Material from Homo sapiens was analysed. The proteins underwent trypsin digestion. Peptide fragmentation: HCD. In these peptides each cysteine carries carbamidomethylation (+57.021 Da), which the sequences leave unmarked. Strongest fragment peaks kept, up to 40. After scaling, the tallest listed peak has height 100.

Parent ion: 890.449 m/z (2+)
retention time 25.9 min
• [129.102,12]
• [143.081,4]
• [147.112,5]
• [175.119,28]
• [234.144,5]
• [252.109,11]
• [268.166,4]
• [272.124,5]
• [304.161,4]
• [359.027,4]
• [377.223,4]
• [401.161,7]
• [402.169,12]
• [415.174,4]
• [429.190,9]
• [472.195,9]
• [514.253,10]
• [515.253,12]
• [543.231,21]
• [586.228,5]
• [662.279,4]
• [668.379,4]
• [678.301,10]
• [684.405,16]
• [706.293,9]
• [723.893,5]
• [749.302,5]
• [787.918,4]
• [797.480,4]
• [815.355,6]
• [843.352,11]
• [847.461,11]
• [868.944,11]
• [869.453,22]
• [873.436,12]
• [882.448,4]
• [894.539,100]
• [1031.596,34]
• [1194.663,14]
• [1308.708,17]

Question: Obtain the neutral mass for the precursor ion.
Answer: Result 1778.883 Da; calc: (m/z − 1.00728) × 2.

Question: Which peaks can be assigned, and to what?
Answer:
894.539 → y8
1031.596 → y9
175.119 → y1
1308.708 → y11
684.405 → y6
1194.663 → y10
252.109 → internal-HN
472.195 → b4
749.302 → b6
586.228 → b5
268.166 → internal-PVA
415.174 → internal-HNY
797.480 → y7
304.161 → y2

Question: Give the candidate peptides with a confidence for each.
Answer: [Carbamyl]-YGAHNYHPLPVALER (99%)